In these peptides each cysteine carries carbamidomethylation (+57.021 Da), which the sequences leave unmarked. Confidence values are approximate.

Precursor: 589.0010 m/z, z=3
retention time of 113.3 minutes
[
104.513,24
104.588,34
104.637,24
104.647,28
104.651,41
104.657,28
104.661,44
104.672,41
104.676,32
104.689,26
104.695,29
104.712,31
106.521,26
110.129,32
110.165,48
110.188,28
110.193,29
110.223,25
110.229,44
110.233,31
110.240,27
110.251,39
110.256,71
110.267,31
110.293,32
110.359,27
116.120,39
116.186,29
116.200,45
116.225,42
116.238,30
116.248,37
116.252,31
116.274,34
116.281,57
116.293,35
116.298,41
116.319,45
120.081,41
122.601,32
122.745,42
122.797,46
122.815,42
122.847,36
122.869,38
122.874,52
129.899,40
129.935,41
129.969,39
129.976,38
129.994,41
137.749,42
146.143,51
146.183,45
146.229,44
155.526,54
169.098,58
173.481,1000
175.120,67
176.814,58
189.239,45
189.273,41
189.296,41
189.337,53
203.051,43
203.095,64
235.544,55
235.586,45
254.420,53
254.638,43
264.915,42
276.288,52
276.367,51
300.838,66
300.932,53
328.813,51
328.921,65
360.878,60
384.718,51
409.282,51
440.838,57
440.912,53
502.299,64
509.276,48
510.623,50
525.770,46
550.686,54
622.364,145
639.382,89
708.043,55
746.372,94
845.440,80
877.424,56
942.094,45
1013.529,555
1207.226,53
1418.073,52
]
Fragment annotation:
175.12,y1 +R
502.30,y4 +LVD
746.37,y6 +DE
845.44,y7 +V
1013.53,y9 +PA
639.38,b6
509.28,b5-17
622.36,b6-17
Possible peptides:
  QGIINILPAVDELVDR [90%]
Modified residues: none; Molecular formula: C78H133N21O25; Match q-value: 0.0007; Protein match: Outer membrane protein assembly factor BamA (bamA, Q729H8); Residues: 35-50; Neutral mass: 1763.981 Da; Order taken from the database: Q1-I6, P8-A9, D11-E12, L13-D15

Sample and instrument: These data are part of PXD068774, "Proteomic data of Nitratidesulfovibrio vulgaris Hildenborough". Organism of origin: Nitratidesulfovibrio vulgaris str. Hildenborough. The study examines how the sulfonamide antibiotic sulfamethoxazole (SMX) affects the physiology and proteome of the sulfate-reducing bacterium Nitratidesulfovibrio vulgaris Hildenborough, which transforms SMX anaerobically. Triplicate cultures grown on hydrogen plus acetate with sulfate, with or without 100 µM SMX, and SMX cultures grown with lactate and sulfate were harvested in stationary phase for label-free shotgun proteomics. Conditions of this sample: strain: Hildenborough DSM 644; material: whole cell pellet; treatment: no sulfamethoxazole; dose: 0 µM; medium: hydrogen, acetate, sulfate; time: day 31, late stationary phase; extract: tryptic digest of crude extract. enzyme=trypsin. Instrument = Orbitrap Fusion; fragmentation = HCD.